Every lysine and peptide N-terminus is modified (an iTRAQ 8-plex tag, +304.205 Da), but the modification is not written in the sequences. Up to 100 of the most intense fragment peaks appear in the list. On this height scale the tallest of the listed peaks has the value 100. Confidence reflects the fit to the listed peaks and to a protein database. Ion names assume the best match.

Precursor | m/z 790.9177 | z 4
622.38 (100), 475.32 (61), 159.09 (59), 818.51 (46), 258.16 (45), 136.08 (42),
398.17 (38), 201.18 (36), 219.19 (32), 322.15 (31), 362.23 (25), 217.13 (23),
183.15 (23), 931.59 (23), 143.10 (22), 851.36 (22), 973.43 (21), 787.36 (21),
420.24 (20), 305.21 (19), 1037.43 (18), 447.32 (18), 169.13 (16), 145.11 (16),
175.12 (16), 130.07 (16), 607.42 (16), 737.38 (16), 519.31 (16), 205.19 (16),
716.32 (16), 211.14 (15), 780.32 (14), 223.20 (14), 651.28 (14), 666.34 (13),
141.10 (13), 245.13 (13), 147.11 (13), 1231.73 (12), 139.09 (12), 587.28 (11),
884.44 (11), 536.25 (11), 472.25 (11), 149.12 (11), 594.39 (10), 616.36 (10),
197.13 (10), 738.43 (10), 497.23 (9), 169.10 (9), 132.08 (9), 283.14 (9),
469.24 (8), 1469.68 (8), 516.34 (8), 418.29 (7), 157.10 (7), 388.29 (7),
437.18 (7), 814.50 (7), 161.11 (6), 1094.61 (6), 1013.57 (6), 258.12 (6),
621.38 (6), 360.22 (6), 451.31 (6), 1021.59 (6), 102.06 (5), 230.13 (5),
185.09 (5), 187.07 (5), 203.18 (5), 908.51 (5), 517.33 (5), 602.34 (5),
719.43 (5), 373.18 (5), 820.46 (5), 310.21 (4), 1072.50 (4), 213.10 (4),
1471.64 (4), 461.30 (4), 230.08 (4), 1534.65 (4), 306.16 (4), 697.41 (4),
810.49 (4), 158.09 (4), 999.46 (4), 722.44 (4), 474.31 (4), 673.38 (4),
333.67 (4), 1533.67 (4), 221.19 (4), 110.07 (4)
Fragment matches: 175.12 is y1 +R, 322.15 is y2 +M[+15.9949], 437.18 is y3 +D, 536.25 is y4 +V, 651.28 is y5 +D, 780.32 is y6 +E, 851.36 is y7 +A, 1037.43 is y8 +W, 1533.67 is y13, 362.23 is b1 +G, 475.32 is b2 +I, 622.38 is b3 +F, 719.43 is b4 +P, 818.51 is b5 +V, 931.59 is b6 +L, 814.50 is b9++ +YTK, 158.09 is y1-NH3, 258.16 is y2-CH4SO, 373.18 is y3-CH4SO, 472.25 is y4-CH4SO, 587.28 is y5-CH4SO, 716.32 is y6-CH4SO, 787.36 is y7-CH4SO, 973.43 is y8-CH4SO, 1072.50 is y9-CH4SO, 447.32 is a2, 594.39 is a3, 283.14 is int. PAN, 310.21 is int. PVL, 398.17 is int. PAND, 497.23 is int. PANDV, 102.06 is imm E, 136.08 is imm Y, 159.09 is imm W, 305.21 is tag ion
Best candidate: GIFPVLYTKPANDVWAEDVDM[+15.9949]R
Assignment confidence: 0.99
Lower-ranked matches: none
Calculated monoisotopic mass: 3159.6524 Da
Mass error: -3.4 ppm
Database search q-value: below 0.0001
Residues whose order the peaks leave open: Y7-K9, P10-V14

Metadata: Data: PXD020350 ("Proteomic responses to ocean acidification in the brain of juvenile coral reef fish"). The biological material was derived from Acanthochromis polyacanthus. Sample details: material: whole brain; time: juvenile, 5 weeks old; extract: protein, tryptic peptides, SCX fractionated; mixed channels: control and elevated CO2 (short-term, long-term, inter-generational) for sensitive and tolerant parental phenotypes. Cleavage enzyme: trypsin. Acquisition was done on Q Exactive HF.